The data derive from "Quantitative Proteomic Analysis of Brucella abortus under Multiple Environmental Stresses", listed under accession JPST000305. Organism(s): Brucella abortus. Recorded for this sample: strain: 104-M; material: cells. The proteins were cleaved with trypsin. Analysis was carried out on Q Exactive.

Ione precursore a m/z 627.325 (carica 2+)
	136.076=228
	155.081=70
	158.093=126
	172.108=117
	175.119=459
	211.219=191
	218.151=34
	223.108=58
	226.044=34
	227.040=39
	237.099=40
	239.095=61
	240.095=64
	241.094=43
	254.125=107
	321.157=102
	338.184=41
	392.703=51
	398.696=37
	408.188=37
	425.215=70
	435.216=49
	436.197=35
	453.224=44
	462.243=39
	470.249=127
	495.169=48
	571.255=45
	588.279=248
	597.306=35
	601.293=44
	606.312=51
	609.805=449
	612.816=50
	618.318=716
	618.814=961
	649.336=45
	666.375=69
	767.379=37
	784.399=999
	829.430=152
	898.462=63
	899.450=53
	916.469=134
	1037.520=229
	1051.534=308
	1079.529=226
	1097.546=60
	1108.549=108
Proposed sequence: QANRPVYSYR
Posterior probability: 99%
Modifications: none; Theoretical neutral mass: 1252.6313 Da; Cleavages seen: 5 of 9; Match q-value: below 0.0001; Order not shown by the fragments: Q1-R4, P5-V6
Marked peaks: 136.076 Imm-Y, 158.093 y1-NH3, 172.108 a2, 175.119 y1, 321.157 y2-NH3, 338.184 y2, 392.703 y6++, 408.188 y3-NH3, 425.215 y3, 453.224 b4-NH3, 462.243 y7-NH3++, 470.249 b4, 571.255 y4-NH3, 588.279 y4, 618.318 parent-H2O++, 618.814 parent-NH3++, 649.336 b6-NH3, 666.375 b6, 767.379 y6-NH3, 784.399 y6, 829.430 b7, 898.462 b8-H2O, 916.469 b8, 1037.520 y8-NH3, 1051.534 a9, 1079.529 b9, 1108.549 y9-NH3